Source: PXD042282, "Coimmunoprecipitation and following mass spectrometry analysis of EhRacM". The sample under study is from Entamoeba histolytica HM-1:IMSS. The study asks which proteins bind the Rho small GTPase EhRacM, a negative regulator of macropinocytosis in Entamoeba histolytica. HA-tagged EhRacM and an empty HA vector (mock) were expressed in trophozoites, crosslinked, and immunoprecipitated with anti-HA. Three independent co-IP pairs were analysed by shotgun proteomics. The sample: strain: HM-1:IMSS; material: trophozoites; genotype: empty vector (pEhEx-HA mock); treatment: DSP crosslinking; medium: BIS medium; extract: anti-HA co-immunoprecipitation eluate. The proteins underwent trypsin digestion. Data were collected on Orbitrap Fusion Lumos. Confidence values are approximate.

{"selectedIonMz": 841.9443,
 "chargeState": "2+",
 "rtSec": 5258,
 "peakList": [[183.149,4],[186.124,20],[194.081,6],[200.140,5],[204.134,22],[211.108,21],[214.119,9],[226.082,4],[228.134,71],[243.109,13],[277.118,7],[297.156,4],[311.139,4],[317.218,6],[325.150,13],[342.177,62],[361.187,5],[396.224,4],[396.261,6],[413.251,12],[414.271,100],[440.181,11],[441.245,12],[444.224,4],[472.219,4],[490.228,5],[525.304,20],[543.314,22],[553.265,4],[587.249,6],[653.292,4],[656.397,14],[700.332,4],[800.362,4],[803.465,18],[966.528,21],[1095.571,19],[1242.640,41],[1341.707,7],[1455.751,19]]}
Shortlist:
1. VQNVFEYFIEPLGK (99%)
Modifications: none | Molecular formula: C81H119N17O22 | Calculated mass: 1681.8716 Da | Precursor mass error: +1.5 ppm | Explained intensity: 94% | Bond coverage: 11 of 13 | From protein: Adaptor protein (AP) family protein (EHI_013040, B1N2V8) | Protein positions: 113-126 | Protein's organism: Entamoeba histolytica | Stretches of unproven order: V1-Q2, G13-K14
Identified fragments:
m/z 414.27: y4+
m/z 228.13: b2+
m/z 342.18: b3+
m/z 1242.64: y10+
m/z 204.13: y2+
m/z 543.31: y5+
m/z 211.11: b2-NH3+
m/z 966.53: y8+
m/z 186.12: y2-H2O+
m/z 525.30: y5-H2O+
m/z 1455.75: y12+
m/z 1095.57: y9+
m/z 803.47: y7+
m/z 656.40: y6+
m/z 243.11: internal QN
m/z 325.15: b3-NH3+
m/z 441.25: b4+
m/z 413.25: a4+
m/z 440.18: internal FEY
m/z 214.12: internal NV
m/z 277.12: internal FE
m/z 1341.71: y11+
m/z 396.26: y4-H2O+
m/z 587.25: internal FEYF
m/z 317.22: y3+
m/z 490.23: internal NVFE
m/z 361.19: internal NVF
m/z 200.14: a2+
m/z 700.33: b6-NH3+
m/z 311.14: internal YF
m/z 553.27: internal EYFI